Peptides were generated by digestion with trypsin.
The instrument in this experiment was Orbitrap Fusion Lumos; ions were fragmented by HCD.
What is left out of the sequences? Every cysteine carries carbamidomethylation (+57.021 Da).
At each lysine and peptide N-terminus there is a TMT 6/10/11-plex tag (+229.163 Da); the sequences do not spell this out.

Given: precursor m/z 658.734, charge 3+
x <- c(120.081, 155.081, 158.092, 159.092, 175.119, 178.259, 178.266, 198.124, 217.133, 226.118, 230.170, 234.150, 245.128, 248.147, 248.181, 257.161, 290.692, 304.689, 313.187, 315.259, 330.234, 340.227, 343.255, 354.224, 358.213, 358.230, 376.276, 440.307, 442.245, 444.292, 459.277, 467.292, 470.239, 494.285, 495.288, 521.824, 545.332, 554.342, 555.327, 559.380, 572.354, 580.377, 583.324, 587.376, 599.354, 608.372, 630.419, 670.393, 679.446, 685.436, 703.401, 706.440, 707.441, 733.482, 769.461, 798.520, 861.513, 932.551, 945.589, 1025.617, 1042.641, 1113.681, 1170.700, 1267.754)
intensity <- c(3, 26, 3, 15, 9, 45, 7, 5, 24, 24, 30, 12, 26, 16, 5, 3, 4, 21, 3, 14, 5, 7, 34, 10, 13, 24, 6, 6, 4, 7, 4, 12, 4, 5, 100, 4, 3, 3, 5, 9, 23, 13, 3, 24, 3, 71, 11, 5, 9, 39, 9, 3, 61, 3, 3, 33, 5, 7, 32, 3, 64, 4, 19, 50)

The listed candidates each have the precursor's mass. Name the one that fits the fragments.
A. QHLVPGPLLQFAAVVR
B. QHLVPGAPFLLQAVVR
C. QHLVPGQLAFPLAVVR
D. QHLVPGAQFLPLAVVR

B
Totals of matched b and y ions: 13 for A, 20 for B, 13 for C and 16 for D.

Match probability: 99%
Interpreted peaks:
b2 495.288
b3 608.372
y9 1042.641
b4 707.441
y12 1267.754
y6 685.436
y7 798.520
y8 945.589
whole tag 230.170
int. PG 155.081
int. PF 245.128
int. PGA 226.118
int. PF-CO 217.133
b1 358.230
y5 572.354
b3^2+ 304.689
y11 1170.700
b2^2+ 248.147
int. PFL 358.213
a3 580.377
a2 467.292
b4^2+ 354.224
y1 175.119
a4 679.446
y4 444.292
b7 932.551
y5-NH3 555.327
b6 861.513
a1 330.234
int. PFLLQA 670.393
y9^2+ 521.824
int. PGAPF 470.239
y10 1113.681
y2-NH3 257.161
int. PFLLQ 599.354
immonium F 120.081
int. LQA 313.187
int. PGAPFL 583.324
y1-NH3 158.092
y9-NH3 1025.617